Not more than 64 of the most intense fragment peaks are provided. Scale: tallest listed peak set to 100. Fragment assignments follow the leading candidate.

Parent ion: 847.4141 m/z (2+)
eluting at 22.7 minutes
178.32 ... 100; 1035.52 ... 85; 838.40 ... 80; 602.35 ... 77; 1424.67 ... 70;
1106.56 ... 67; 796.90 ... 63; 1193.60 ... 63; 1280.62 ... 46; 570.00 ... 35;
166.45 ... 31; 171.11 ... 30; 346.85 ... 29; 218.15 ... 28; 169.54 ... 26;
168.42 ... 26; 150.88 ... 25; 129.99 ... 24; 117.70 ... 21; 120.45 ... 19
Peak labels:
171.11  a(2)
218.15  y(2)
602.35  y(6)
796.90  y(18)++
838.40  parent-H2O++
1035.52  y(11)
1106.56  y(12)
1193.60  y(13)
1280.62  y(14)
1424.67  y(16)
Possible identities:
1. TPAGSSSATSSSAPTSVAK [highly likely, 90%]
Modifications: none | Precursor mass error: -1.8 ppm | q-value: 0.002 | Precursor neutral mass: 1692.814 Da | Residues whose order the peaks leave open: P2-A3, G4-S5, T9-A13, P14-V17, A18-K19

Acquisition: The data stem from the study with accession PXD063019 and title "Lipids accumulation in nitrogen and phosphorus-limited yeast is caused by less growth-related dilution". The study covers Yarrowia lipolytica and Rhodotorula toruloides. Experimental condition: strain: IFO0880; material: cells; method: label-free data-dependent acquisition, Orbitrap Fusion Lumos. Proteins were cut into peptides with trypsin. The fragments were produced by HCD.